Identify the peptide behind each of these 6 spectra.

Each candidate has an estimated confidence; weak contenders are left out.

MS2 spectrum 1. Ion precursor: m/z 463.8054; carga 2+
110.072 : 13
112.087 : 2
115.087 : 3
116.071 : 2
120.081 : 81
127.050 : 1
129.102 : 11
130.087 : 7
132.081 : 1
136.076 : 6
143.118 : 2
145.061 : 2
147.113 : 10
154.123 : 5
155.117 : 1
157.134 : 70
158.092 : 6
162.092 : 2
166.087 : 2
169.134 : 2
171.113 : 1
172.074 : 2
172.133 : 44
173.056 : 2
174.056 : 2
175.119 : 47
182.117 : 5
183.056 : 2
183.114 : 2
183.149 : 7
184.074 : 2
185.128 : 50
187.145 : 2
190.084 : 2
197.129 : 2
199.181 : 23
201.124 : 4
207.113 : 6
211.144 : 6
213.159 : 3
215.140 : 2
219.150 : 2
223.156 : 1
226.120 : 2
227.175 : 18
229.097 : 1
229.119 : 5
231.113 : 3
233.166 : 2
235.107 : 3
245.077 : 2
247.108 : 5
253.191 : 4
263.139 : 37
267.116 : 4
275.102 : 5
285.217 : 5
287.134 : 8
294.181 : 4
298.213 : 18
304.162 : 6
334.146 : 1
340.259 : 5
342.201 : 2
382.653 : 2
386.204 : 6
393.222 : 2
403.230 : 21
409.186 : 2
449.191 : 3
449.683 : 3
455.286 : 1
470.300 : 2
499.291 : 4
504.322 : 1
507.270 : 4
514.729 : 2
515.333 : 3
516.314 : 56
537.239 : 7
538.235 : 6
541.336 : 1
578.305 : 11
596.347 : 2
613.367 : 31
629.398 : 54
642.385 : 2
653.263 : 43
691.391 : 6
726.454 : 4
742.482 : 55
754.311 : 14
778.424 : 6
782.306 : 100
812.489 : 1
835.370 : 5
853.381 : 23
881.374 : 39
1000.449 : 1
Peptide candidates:
* ALLLLVER | 99%
Modifications: none; Stretches of unproven order: A1-L2
Labelled peaks:
  112.087 imm. R-NH3
  157.134 a2
  158.092 y1-NH3
  175.119 y1
  185.128 b2
  287.134 y2-NH3
  298.213 b3
  304.162 y2
  340.259 int(LLL)
  342.201 int(LVE)
  386.204 y3-NH3
  403.230 y3
  455.286 int(LLVE)
  499.291 y4-NH3
  516.314 y4
  629.398 y5
  742.482 y6

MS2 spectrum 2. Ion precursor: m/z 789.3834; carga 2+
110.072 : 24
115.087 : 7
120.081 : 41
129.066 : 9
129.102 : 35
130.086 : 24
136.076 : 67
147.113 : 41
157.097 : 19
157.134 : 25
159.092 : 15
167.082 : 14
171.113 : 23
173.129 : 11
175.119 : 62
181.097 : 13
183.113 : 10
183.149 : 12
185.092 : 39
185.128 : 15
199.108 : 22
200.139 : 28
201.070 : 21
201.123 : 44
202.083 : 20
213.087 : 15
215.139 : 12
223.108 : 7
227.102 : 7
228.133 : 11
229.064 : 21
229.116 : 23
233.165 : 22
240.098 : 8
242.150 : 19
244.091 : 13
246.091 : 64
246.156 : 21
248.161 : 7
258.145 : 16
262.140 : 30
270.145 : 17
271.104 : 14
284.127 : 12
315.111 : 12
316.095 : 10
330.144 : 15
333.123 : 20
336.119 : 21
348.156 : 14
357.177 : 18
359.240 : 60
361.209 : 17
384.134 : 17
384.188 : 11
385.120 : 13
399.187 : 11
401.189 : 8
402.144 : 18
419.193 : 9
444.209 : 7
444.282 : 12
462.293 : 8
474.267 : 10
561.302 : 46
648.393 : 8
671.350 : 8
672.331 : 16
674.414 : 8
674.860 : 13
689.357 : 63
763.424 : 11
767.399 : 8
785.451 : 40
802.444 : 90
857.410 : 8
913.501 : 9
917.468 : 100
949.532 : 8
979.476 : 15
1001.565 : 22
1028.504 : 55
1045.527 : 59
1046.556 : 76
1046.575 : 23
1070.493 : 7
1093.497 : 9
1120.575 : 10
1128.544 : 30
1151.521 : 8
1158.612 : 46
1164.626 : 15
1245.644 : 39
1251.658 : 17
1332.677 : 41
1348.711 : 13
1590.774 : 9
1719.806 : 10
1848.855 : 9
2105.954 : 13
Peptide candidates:
* MNSSLQDIQSDIAR | 99%
Modifications: none; Stretches of unproven order: M1-N2
Labelled peaks:
  175.119 y1
  229.064 b2-NH3
  246.091 b2
  246.156 y2
  315.111 b3-H2O
  316.095 b3-NH3
  333.123 b3
  357.177 int(LQD)
  359.240 y3
  402.144 b4-H2O
  444.209 int(SLQD)
  474.267 y4
  561.302 y5
  671.350 y6-H2O
  672.331 y6-NH3
  689.357 y6
  802.444 y7
  917.468 y8
  1028.504 y9-NH3
  1045.527 y9
  1158.612 y10
  1245.644 y11
  1332.677 y12

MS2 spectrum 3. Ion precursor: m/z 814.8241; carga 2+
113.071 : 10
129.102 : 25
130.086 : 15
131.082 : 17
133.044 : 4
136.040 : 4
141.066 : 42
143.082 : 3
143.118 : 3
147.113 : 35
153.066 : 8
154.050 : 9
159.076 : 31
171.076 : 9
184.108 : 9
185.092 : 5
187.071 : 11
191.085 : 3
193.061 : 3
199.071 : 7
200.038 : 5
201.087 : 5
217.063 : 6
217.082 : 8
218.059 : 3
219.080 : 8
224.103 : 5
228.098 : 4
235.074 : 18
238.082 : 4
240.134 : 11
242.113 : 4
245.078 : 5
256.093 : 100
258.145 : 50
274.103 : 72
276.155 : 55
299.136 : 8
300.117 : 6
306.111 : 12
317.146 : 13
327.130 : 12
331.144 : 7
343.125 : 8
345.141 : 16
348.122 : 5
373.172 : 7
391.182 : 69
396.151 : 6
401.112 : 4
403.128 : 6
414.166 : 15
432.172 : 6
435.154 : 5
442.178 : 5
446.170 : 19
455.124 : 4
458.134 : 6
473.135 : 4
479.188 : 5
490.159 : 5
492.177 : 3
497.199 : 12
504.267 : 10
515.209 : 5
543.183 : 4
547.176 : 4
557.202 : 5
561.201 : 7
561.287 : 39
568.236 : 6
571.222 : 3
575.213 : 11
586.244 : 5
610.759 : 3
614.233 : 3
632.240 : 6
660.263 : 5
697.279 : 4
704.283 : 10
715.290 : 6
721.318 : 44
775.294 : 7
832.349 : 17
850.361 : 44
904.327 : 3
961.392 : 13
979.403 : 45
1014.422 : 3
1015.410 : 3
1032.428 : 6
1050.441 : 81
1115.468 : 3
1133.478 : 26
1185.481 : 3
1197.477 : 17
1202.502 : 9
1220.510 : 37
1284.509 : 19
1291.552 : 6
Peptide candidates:
* GTDASM(+15.99)AEEC(+57.02)GIDEK | 99%
Modifications: oxidation on M6 and carbamidomethylation on C10; Stretches of unproven order: G1-T2
Labelled peaks:
  129.102 y1-H2O
  130.086 y1-NH3
  131.082 a2
  133.044 imm. C(cam)
  141.066 b2-H2O
  147.113 y1
  159.076 b2
  187.071 int(DA)
  191.085 int(M(+15.99)A-CO)
  199.071 int(TD-H2O)
  201.087 int(AE)
  217.063 int(SM(+15.99)-H2O)
  217.082 int(TD)
  218.059 int(C(+57.02)G)
  219.080 int(M(+15.99)A)
  235.074 int(SM(+15.99))
  245.078 int(DE)
  256.093 b3-H2O
  258.145 y2-H2O
  274.103 b3
  276.155 y2
  306.111 int(ASM(+15.99))
  317.146 a4
  327.130 b4-H2O
  331.144 int(C(+57.02)GI)
  345.141 b4
  348.122 int(M(+15.99)AE)
  373.172 y3-H2O
  391.182 y3
  414.166 b5-H2O
  432.172 b5
  435.154 int(SM(+15.99)AE)
  446.170 int(C(+57.02)GID)
  490.159 int(AEEC(+57.02))
  504.267 y4
  515.209 b6-CH4SO
  561.201 b6-H2O
  561.287 y5
  586.244 b7-CH4SO
  632.240 b7-H2O
  715.290 b8-CH4SO
  721.318 y6
  832.349 y7-H2O
  850.361 y7
  961.392 y8-H2O
  979.403 y8
  1032.428 y9-H2O
  1050.441 y9
  1133.478 y10-CH4SO
  1197.477 y10
  1220.510 y11-CH4SO
  1284.509 y11
  1291.552 y12-CH4SO

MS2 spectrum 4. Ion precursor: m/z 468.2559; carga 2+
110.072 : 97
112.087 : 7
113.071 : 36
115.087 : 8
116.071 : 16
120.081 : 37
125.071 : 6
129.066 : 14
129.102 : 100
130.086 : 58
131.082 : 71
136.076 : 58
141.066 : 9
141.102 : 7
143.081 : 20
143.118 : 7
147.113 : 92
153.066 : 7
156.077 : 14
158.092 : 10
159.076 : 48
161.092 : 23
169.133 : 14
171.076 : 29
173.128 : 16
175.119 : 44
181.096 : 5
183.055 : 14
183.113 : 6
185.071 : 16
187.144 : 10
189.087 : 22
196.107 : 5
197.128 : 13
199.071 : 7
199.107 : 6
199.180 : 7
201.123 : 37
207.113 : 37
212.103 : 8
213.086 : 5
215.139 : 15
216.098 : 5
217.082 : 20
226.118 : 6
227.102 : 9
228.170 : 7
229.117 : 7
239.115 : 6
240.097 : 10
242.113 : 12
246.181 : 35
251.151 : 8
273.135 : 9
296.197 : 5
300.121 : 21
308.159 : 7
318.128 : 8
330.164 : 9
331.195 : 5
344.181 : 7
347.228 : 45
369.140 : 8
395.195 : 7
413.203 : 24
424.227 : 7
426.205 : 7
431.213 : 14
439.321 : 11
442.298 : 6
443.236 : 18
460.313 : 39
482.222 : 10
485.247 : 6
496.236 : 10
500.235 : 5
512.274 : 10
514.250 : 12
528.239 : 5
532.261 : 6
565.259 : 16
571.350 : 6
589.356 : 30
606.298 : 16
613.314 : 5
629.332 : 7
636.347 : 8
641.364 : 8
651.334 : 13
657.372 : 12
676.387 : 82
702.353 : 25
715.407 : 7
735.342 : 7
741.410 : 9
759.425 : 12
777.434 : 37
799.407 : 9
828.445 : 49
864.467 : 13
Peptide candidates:
* ASTSELTVK | 99%
Modifications: none; Stretches of unproven order: none
Labelled peaks:
  129.102 y1-H2O
  130.086 y1-NH3
  131.082 a2
  141.066 b2-H2O
  147.113 y1
  159.076 b2
  228.170 y2-H2O
  242.113 b3-H2O
  246.181 y2
  300.121 int(TSE-H2O)
  318.128 int(TSE)
  330.164 int(SEL)
  344.181 int(ELT)
  347.228 y3
  424.227 y8-NH3 2+
  431.213 int(TSEL)
  442.298 y4-H2O
  460.313 y4
  571.350 y5-H2O
  589.356 y5
  676.387 y6
  759.425 y7-H2O
  777.434 y7
  864.467 y8

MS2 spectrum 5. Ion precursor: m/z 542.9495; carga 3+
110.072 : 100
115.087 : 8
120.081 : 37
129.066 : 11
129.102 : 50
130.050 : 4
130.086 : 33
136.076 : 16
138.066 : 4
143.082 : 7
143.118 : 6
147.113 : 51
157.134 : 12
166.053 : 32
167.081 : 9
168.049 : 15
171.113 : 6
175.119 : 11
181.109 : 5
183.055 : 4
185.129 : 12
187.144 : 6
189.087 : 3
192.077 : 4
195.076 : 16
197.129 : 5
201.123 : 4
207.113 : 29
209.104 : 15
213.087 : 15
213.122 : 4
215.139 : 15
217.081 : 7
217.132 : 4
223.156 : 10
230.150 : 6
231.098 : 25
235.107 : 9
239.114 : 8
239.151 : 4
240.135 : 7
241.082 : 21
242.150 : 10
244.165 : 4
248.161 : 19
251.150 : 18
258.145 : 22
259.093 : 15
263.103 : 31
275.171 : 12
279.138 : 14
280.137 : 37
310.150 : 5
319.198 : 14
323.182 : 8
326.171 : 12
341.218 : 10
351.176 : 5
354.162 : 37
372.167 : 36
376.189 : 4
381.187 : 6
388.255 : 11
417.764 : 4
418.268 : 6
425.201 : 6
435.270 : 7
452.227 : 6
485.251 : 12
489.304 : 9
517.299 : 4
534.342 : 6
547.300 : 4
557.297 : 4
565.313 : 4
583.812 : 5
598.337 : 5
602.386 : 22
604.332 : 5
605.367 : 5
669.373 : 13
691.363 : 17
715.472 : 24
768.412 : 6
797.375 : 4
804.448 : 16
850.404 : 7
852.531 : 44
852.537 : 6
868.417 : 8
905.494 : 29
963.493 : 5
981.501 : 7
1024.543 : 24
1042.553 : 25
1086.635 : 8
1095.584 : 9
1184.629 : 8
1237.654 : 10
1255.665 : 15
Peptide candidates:
* EELAAAHTLSSELQK | 99%
Modifications: none; Stretches of unproven order: none
Labelled peaks:
  110.072 imm. H
  129.102 y1-H2O
  130.086 y1-NH3
  147.113 y1
  231.098 a2
  241.082 b2-H2O
  258.145 y2-NH3
  259.093 b2
  275.171 y2
  310.150 int(AHT)
  351.176 int(AAAH)
  354.162 b3-H2O
  381.187 int(AAHT)
  388.255 y3
  425.201 b4-H2O
  517.299 y4
  557.297 y10 2+
  583.812 y11-H2O 2+
  604.332 y5
  691.363 y6
  804.448 y7
  905.494 y8
  1024.543 y9-H2O
  1042.553 y9
  1095.584 y10-H2O
  1184.629 y11
  1237.654 y12-H2O
  1255.665 y12

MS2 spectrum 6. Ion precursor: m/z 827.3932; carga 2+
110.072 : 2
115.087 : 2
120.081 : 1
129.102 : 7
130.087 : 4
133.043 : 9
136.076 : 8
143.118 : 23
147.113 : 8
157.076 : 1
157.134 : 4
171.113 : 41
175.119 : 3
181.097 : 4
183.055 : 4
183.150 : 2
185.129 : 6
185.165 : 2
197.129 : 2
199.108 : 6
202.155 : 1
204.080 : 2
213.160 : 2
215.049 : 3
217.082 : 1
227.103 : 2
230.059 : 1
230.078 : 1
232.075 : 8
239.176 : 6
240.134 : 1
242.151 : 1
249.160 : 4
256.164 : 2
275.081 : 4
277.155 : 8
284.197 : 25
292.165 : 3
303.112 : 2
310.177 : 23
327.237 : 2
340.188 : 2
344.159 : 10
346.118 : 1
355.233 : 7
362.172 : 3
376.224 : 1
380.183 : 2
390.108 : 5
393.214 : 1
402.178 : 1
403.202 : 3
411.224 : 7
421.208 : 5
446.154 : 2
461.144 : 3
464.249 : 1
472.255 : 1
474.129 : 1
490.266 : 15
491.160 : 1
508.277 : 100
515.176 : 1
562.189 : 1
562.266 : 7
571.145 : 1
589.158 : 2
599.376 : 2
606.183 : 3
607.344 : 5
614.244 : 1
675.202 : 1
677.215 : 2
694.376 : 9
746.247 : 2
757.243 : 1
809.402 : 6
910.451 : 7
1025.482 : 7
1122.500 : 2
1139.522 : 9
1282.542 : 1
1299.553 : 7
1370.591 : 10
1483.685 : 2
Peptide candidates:
* AVIAC(+57.02)NDTDSVPTYK | 99%
Modifications: carbamidomethylation on C5; Stretches of unproven order: A1-V2
Labelled peaks:
  129.102 y1-H2O
  130.087 y1-NH3
  133.043 imm. C(cam)
  136.076 imm. Y
  143.118 a2
  147.113 y1
  157.134 int(IA-CO)
  171.113 b2
  181.097 int(PT-H2O)
  185.129 int(IA)
  185.165 int(VI-CO)
  197.129 int(VP)
  199.108 int(PT)
  204.080 int(AC(+57.02)-CO)
  213.160 int(VI)
  217.082 int(DT)
  230.078 int(ND)
  232.075 int(AC(+57.02))
  275.081 int(C(+57.02)N)
  284.197 b3
  292.165 y2-H2O
  310.177 y2
  327.237 a4
  344.159 int(PTY-H2O)
  346.118 int(AC(+57.02)N)
  355.233 b4
  362.172 int(PTY)
  390.108 int(C(+57.02)ND)
  393.214 y3-H2O
  411.224 y3
  446.154 int(NDTD)
  461.144 int(AC(+57.02)ND)
  490.266 y4-H2O
  508.277 y4
  607.344 y5
  694.376 y6
  809.402 y7
  910.451 y8
  1025.482 y9
  1122.500 y10-NH3
  1139.522 y10
  1299.553 y11
  1370.591 y12
  1483.685 y13

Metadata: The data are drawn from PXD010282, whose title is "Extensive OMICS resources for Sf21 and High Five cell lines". Species in the dataset: Spodoptera frugiperda and Trichoplusia ni. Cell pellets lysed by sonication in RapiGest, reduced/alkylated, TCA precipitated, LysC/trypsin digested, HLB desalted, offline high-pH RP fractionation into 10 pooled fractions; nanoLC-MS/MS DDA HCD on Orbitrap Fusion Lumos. Protease: trypsin. Charge deconvolution was applied to those fragments whose charge was readable.